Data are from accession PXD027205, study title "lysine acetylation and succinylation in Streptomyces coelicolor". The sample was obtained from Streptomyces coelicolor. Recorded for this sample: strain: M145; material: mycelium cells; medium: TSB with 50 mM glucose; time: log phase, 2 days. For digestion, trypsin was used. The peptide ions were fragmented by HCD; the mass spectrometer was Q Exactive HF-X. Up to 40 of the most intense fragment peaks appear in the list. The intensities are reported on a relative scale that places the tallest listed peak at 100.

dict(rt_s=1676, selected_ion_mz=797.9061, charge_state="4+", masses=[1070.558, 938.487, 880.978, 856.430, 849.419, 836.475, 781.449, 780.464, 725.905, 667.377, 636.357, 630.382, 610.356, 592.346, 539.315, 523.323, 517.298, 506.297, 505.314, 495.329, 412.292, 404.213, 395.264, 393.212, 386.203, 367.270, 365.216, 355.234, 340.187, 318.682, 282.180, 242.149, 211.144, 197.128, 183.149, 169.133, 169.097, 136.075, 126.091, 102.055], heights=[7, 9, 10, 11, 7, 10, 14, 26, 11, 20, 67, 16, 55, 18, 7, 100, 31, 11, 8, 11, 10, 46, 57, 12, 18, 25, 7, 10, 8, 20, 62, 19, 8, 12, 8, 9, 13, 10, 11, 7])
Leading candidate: VPLETLDGMEEVDIRPGTQSGQSIPK(+42.01)HGR
Estimated confidence: strong
Formula: C135H222N40O47S | Share of listed intensity explained: 20% | Bond coverage: 6 of 28 | Taxon: Streptomyces coelicolor | Order taken from the database: V1-P2, L3-V12, I14-R15, P16-Q22, S23-I24, P25-R29
Peak identities:
y5 636.357
y5++ 318.682
y7 836.475
y16++ 880.978
y17++ 938.487
b2 197.128
b15++ 849.419
a2 169.133
immonium E 102.055
immonium K(ac)-NH3 126.091